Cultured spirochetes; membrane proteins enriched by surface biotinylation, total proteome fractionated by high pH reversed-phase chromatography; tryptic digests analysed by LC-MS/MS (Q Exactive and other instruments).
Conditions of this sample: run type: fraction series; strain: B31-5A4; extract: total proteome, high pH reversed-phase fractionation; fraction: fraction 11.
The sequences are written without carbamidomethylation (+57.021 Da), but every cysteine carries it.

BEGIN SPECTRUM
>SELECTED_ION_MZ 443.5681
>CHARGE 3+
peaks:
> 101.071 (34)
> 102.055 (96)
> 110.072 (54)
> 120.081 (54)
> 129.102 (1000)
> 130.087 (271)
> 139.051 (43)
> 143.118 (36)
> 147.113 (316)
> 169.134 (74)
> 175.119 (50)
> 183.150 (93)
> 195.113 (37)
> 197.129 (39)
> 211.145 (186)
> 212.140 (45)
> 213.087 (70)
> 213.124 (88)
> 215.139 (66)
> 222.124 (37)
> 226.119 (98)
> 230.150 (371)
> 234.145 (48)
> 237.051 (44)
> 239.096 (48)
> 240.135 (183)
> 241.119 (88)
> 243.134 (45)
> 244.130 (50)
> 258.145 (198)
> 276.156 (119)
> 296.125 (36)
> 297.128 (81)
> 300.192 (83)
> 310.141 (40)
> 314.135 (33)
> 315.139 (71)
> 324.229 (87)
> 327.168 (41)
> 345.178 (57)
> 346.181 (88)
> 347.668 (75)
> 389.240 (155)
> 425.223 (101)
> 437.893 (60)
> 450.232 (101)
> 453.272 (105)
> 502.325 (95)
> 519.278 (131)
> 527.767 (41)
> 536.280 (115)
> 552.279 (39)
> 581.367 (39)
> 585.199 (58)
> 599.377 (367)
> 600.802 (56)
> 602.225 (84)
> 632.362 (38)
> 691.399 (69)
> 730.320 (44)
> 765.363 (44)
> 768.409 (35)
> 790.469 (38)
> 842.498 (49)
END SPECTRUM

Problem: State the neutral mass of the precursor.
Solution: First m/z − 1.00728, then × 3: 1327.682 Da.

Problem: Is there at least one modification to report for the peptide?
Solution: Yes; deamidation on N2.

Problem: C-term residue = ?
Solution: K = lysine.

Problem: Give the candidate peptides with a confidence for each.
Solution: KN(deam)KEIYNYQK
Probability: 0.90
Next best: KNKEIYN(deam)YQK, probability 0.05

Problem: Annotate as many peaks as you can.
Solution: imm Q at 101.071 | imm E at 102.055 | y1-H2O at 129.102 | y1-NH3 at 130.087 | y1 at 147.113 | b2-H2O at 226.119 | b2 at 244.130 | y2-NH3 at 258.145 | prec-NH3³⁺ at 437.893 | b8²⁺ at 527.767 | y4 at 552.279 | y9²⁺ at 600.802

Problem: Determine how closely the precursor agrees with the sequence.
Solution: That is an error of +3.9 ppm, since the calculated m/z is 443.5663.

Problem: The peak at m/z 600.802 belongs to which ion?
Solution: Ion: y9²⁺. m/z: 600.802. Corresponds to the last 9 residues (NKEIYNYQK), charge 2+.